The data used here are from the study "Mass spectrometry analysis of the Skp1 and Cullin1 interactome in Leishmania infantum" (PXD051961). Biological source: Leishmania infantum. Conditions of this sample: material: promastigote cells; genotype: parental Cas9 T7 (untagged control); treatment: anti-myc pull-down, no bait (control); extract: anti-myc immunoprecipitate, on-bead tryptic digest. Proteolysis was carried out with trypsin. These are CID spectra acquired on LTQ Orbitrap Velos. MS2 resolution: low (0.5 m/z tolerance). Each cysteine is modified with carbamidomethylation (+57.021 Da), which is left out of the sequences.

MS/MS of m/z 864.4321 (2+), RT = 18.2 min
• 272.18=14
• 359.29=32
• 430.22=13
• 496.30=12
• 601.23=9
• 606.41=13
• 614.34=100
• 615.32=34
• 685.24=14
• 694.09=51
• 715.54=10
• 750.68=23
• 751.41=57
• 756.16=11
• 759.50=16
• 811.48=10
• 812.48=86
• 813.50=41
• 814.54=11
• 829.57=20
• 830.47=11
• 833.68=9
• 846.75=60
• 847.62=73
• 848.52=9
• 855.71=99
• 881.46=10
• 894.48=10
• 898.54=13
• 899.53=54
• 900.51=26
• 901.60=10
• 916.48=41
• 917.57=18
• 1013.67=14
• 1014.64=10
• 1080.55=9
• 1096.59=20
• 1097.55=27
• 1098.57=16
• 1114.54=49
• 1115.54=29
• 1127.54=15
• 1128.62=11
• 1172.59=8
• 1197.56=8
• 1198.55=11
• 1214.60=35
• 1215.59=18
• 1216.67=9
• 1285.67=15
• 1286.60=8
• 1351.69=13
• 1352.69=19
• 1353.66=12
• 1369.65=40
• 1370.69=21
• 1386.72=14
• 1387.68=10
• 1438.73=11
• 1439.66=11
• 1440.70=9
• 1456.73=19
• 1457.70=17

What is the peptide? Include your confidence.
DLLTASNNSPTPSASPR [confident, 99%]

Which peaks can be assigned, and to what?
y2 (272.18), y3 (359.29), y4 (430.22), b5-H2O (496.30), b6 (601.23), y6 (614.34), y6 isotope (615.32), y14^2 (694.09), y7 or b7 (715.54), y15^2 (750.68), b8-H2O (811.48), y8 (812.48), y8 isotope (813.50), b8 (829.57), b8 isotope (830.47), p-H2O^2 (855.71), y9-H2O (881.46), b9-H2O (898.54), y9 (899.53), y9 isotope (900.51), b9 (916.48), b9 isotope (917.57), y10 or b10 (1013.67), b11-H2O (1096.59), b11-NH3 (1097.55), b11-NH3 isotope (1098.57), b11 (1114.54), b11 isotope (1115.54), y11 (1127.54), y11 isotope (1128.62), y12-NH3 (1197.56), y12 (1214.60), y12 isotope (1215.59), y13 (1285.67), y13 isotope (1286.60), b14-H2O (1351.69), b14-NH3 (1352.69), b14-NH3 isotope (1353.66), b14 (1369.65), b14 isotope (1370.69), y14 (1386.72), y14 isotope (1387.68), b15-H2O (1438.73), b15-NH3 (1439.66), b15-NH3 isotope (1440.70), b15 (1456.73), b15 isotope (1457.70)

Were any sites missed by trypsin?
It has none.

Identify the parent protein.
Hypothetical_protein_-_conserved (LINF_300034000, A0A6L0XLL0), residues 116 to 132.